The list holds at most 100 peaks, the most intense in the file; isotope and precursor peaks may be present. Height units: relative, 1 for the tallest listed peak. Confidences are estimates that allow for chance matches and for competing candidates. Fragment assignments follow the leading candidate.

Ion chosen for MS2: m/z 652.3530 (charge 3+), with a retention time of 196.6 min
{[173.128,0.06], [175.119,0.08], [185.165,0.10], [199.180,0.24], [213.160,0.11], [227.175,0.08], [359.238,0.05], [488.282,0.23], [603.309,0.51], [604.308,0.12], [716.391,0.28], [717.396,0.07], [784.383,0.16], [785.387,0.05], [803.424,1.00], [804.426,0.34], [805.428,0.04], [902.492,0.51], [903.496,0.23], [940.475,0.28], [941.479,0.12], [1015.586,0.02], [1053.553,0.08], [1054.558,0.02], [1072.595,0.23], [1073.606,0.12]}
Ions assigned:
- 175.119: y1 +R
- 359.238: y3 +AL
- 488.282: y4 +E
- 603.309: y5 +D
- 716.391: y6 +I
- 803.424: y7 +S
- 902.492: y8 +V
- 1015.586: y9 +I
- 1072.595: y10 +G
- 227.175: b2 +LI
- 784.383: b8
- 940.475: b10 +VG
- 1053.553: b11 +I
- 199.180: a2
- 185.165: internal IV-CO
- 213.160: internal IV
- 604.308: y5 13C
- 717.396: y6 13C
- 785.387: b8 13C
- 804.426: y7 13C
- 805.428: y7 13C2
- 903.496: y8 13C
- 941.479: b10 13C
- 1054.558: b11 13C
- 1073.606: y10 13C
Top hit: LIGADGEQVGIVSIDEALR (confidence 0.99)
Modified residues: none; Molecular formula: C84H143N23O30; Calculated mass: 1954.0371 Da; Mass error: +0.0 ppm; Matched intensity: 99%; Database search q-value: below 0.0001; Protein match: Translation initiation factor IF-3 (infC, Q88K26); Measured neutral mass: 1954.037 Da; Order not fixed by the main ion series: G3-Q8, A17-L18

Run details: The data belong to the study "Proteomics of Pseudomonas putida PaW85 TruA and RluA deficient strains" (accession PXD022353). The sample material stems from Pseudomonas putida KT2440. The sample: strain: PaW85 (KT2440 isogenic); material: whole cells; genotype: rluA deletion; medium: M9 glucose + casamino acids; time: mid-log phase. Peptides were generated by digestion with trypsin. Instrument for these spectra: LTQ Orbitrap XL.